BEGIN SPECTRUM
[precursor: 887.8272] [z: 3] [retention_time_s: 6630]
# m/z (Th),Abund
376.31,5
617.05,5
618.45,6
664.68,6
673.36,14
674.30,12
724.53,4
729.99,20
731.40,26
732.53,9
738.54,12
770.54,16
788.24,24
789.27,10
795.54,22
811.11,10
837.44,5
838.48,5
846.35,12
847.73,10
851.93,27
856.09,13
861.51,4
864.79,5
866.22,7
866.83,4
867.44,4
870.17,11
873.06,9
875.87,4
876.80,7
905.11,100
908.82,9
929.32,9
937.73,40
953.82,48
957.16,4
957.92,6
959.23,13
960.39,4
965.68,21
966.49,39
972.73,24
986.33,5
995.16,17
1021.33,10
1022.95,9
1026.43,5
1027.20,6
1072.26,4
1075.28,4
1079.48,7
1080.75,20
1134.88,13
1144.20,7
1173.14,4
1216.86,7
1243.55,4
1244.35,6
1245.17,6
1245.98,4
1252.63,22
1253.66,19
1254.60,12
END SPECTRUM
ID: (tmt)-SLQDDSK(tmt)NENLLDLNQK(tmt) [confident]
Elemental formula: C105[13C]12H196N27[15N]3O39
Calculated mass: 2660.4590 Da
Mass error: +0.3 ppm
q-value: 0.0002
Protein match: Bridge-like lipid transfer protein family member 2 (BLTP2, Q14667)
Order taken from the database: L2-D4, S6-E9
Annotation:
m/z 376.31: y1
m/z 618.45: y3
m/z 731.40: y4
m/z 846.35: y5
m/z 959.23: y6
m/z 937.73: y12^2+
m/z 995.16: y13^2+
m/z 1173.14: y16^2+
m/z 673.36: b4
m/z 788.24: b5
m/z 738.54: b9^2+
m/z 795.54: b10^2+
m/z 851.93: b11^2+
m/z 908.82: b12^2+
m/z 966.49: b13^2+
m/z 1022.95: b14^2+
m/z 1079.48: b15^2+
m/z 732.53: y4 M+1
m/z 789.27: b5 M+1
m/z 960.39: y6 M+1

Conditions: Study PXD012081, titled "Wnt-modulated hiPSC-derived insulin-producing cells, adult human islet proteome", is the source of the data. Origin (species): Homo sapiens. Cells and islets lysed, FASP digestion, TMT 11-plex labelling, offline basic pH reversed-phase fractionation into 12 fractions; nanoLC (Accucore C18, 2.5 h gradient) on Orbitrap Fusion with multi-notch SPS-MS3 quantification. Sample conditions: run type: fraction series; material: hiPSC-derived pancreatic endocrine cells and adult pancreatic islets (mixed in TMT pool); extract: basic pH reversed-phase peptide fraction. The proteins were cleaved with trypsin. The measurements used Orbitrap Fusion as the mass spectrometer and CID for fragmentation. Fragment tolerance: 0.5 m/z.